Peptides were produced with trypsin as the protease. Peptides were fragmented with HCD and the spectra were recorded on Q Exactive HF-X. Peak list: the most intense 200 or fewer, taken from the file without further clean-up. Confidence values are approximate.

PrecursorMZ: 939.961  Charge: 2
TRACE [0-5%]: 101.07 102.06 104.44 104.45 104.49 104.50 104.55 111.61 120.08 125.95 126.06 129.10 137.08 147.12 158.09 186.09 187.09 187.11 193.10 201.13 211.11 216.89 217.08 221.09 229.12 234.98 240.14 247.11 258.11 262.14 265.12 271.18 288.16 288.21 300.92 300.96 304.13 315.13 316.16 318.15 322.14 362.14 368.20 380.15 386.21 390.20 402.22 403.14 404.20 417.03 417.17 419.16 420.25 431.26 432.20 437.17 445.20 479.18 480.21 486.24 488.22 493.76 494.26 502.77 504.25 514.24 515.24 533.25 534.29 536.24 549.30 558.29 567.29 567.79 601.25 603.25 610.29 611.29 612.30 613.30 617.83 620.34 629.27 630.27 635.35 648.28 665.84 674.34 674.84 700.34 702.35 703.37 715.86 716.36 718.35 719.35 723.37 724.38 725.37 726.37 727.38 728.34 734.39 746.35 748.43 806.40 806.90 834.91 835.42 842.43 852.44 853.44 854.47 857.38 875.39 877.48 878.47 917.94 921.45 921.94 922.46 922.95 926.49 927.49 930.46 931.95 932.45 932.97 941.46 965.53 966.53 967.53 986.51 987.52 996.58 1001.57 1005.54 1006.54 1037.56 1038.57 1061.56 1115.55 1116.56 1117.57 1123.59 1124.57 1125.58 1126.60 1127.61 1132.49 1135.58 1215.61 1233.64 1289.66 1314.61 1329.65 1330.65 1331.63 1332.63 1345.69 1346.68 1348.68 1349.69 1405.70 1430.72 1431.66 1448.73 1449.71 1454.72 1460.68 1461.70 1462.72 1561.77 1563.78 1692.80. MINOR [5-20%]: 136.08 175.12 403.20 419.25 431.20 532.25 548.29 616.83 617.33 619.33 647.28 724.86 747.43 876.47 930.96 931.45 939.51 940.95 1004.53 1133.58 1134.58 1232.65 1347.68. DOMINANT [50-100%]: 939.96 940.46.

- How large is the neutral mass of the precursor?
  With 1.00728 as the proton mass, (m/z − 1.00728) × 2 = 1877.907 Da.

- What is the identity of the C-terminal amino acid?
  Arginine, i.e. R.

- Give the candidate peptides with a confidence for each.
  [Gln->pyro-Glu]-QVGYTDVEQEKAEMIR
Chance of being right: 99%
Runners-up: none

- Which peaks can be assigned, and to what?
  101.07	immonium Q
102.06	immonium E
136.08	immonium Y
137.08	immonium Y isotope
158.09	y1-NH3
175.12	y1
193.10	b2-H2O
201.13	VE-CO internal
211.11	b2
217.08	TD internal
221.09	GY internal
229.12	VE internal
240.14	a3
247.11	YT-H2O internal
258.11	EQ internal
265.12	YT internal
271.18	y2-NH3
288.21	y2
304.13	GYT-H2O internal
316.16	TDV internal
322.14	GYT internal
362.14	YTD-H2O internal
380.15	YTD internal
402.22	y3-NH3
403.20	a4
404.20	a4 isotope
419.25	y3
420.25	y3 isotope
431.20	b4
432.20	b4 isotope
437.17	GYTD internal
445.20	TDVE internal
493.76	y8-H2O++
494.26	y8-NH3++
502.77	y8++
504.25	a5
514.24	b5-H2O
515.24	b5-H2O isotope
532.25	b5
533.25	b5 isotope
548.29	y4
549.30	y4 isotope
558.29	y9-H2O++
567.29	y9++
567.79	y9++ isotope
616.83	y10++
617.33	y10++ isotope
617.83	y10++ 2nd isotope
619.33	y5
620.34	y5 isotope
629.27	b6-H2O
630.27	b6-H2O isotope
647.28	b6
648.28	b6 isotope
674.34	y11++
674.84	y11++ isotope
715.86	y12-H2O++
716.36	y12-H2O++ isotope
718.35	a7
719.35	a7 isotope
724.86	y12++
725.37	y12++ isotope
728.34	b7-H2O
746.35	b7
747.43	y6
806.40	y13++
834.91	y14++
835.42	y14++ isotope
857.38	b8-H2O
875.39	b8
876.47	y7
877.48	y7 isotope
930.96	precursor-H2O++
931.45	precursor-H2O++ isotope
939.96	precursor++
940.46	precursor++ isotope
940.95	precursor++ 2nd isotope
941.46	precursor++ 3rd isotope
1004.53	y8
1005.54	y8 isotope
1006.54	y8 2nd isotope
1116.56	y9-NH3
1117.57	y9-NH3 isotope
1132.49	b10
1133.58	y9
1134.58	y9 isotope
1135.58	y9 2nd isotope
1215.61	y10-NH3
1232.65	y10
1314.61	b12-NH3
1330.65	y11-NH3
1331.63	b12
1332.63	b12 isotope
1347.68	y11
1348.68	y11 isotope
1349.69	y11 2nd isotope
1430.72	y12-H2O
1448.73	y12
1460.68	b13

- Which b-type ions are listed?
  b2, b4, b5, b6, b7, b8, b10, b12 and b13.

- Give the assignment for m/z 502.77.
  m/z 502.77 is due to y8++, that is, the last 8 residues (QEKAEMIR), charge 2+.

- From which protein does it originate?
  Trehalose 6-phosphate phosphorylase (C122C_1552, A0ABM9V721, Leuconostoc gasicomitatum), residues 530 to 545; number of other genes with the same peptide: 1.

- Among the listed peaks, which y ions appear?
  y1, y2, y3, y4, y5, y6, y7, y8, y9, y10, y11, y12, y13 and y14.